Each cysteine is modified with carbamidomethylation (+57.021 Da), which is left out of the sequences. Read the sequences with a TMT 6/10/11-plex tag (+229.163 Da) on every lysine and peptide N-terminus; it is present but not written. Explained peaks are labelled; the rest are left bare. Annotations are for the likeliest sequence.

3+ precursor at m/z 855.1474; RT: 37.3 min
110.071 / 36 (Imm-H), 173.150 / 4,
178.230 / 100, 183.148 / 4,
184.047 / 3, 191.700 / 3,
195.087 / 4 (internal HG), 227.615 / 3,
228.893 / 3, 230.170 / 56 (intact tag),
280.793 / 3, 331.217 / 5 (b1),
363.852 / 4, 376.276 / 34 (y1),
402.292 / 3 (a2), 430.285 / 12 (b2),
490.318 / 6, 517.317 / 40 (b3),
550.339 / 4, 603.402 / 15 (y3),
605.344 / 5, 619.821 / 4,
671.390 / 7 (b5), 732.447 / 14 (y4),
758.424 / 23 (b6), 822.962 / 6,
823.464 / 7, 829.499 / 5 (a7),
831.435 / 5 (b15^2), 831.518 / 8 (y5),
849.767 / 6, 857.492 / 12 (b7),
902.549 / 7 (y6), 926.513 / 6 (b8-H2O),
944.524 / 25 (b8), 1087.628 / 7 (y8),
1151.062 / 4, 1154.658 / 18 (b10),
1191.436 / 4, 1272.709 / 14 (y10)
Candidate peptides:
  TVSPGSVSPIHGQGQAVENLK, 98%
Mods: only the fixed ones
Formula: C106[13C]8H189N29[15N]2O35
Calculated mass: 2562.4171 Da
Matched intensity: 67%
Bonds covered: 15 of 20
Measured neutral mass: 2562.420 Da

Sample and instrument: This sample is of Rattus norvegicus origin. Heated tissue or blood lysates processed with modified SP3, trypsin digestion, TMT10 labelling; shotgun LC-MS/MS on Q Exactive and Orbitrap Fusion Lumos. Proteolytic enzyme: trypsin. For these spectra the fragmentation method was HCD.